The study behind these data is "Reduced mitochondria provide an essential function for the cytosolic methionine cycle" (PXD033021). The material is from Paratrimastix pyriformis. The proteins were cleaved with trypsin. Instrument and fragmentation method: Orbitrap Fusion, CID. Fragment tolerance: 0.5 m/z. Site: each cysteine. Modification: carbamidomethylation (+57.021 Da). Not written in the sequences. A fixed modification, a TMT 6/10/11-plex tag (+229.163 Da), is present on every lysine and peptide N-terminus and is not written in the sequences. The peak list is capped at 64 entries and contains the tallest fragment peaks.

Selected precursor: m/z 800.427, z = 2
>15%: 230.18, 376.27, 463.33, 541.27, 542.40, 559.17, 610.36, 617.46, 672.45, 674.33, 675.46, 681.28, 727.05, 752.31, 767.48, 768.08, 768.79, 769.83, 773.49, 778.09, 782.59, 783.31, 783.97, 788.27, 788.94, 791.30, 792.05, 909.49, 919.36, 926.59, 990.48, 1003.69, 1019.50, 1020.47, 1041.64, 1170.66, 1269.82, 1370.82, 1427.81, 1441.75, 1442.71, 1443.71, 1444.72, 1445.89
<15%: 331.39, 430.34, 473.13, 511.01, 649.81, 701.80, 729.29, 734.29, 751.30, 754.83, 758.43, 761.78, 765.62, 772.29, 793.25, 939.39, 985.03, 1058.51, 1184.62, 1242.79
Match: TVEDNMAFSK (0.99)
Mods: only the fixed ones
Formula: C64[13C]8H116N14[15N]2O22S
Matched intensity: 43%
Cleavages seen: 9 of 9
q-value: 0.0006
Protein's organism: Paratrimastix pyriformis
Annotation: 331.39 is b1; 376.27 is y1; 430.34 is b2; 463.33 is y2; 541.27 is b3-18; 559.17 is b3; 610.36 is y3; 674.33 is b4; 675.46 is b4 13C; 681.28 is y4; 788.27 is b5; 791.30 is prec-18^2; 909.49 is y6-17; 919.36 is b6; 926.59 is y6; 990.48 is b7; 1041.64 is y7; 1170.66 is y8; 1269.82 is y9